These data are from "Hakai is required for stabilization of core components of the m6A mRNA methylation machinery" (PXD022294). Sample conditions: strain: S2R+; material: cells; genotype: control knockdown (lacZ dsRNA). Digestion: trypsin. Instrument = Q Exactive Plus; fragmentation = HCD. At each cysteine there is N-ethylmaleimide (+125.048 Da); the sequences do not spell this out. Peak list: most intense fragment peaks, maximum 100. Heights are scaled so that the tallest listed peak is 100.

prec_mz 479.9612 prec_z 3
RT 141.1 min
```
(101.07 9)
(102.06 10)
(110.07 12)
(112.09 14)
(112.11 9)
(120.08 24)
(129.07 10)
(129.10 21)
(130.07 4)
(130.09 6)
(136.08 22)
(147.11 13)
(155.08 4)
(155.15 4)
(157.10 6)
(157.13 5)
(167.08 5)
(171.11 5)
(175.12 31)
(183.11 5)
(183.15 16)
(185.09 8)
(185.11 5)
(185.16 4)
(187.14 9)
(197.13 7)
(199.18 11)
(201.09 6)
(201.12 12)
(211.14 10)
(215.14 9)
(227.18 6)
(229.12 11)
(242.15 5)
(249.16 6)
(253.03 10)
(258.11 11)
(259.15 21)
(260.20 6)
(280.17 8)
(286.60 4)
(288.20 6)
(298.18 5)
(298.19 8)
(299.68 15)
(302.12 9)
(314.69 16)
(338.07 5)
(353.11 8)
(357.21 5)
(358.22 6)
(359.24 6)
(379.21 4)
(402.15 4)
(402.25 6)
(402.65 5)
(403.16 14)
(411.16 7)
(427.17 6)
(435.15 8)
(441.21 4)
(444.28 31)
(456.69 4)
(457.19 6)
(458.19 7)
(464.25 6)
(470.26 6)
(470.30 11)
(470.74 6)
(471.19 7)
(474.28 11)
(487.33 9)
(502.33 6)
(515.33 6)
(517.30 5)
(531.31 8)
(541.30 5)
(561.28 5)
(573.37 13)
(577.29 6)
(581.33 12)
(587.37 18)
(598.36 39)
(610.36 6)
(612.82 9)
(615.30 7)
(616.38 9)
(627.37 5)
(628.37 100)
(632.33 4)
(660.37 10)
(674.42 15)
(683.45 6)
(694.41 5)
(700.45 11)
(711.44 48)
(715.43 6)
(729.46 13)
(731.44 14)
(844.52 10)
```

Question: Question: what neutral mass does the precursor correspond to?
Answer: 1436.862 Da [(m/z − 1.00728) × 3].

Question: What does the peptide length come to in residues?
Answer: Peptide length = 13 residues.

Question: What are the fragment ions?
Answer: y1+ (147.11), y2+ (260.20), y4+ (444.28), y5+ (531.31), y6+ (628.37), y6++ (314.69), b3+ (357.21), b4+ (470.30), b5+ (598.36), b5++ (299.68), b6+ (711.44), y1-H2O+ (129.10), y1-NH3+ (130.09), y6-H2O+ (610.36), b5-NH3+ (581.33), b6-NH3+ (694.41), a6+ (683.45), prec-NH3+++ (474.28), internal-PSI-H2O (280.17), internal-PSI (298.18), internal-LDIQ (470.26), imm(Q) (101.07)

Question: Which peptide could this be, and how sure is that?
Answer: KLDIQLVPSPSIK
Probability: 99%
Another precursor seems to contribute: IDLTLLNR/2 at m/z 479.29, with y1+ (175.12), b2+ (229.12), y3+ (402.25), y4+ (515.33), y5+ (616.38), y6+ (729.46)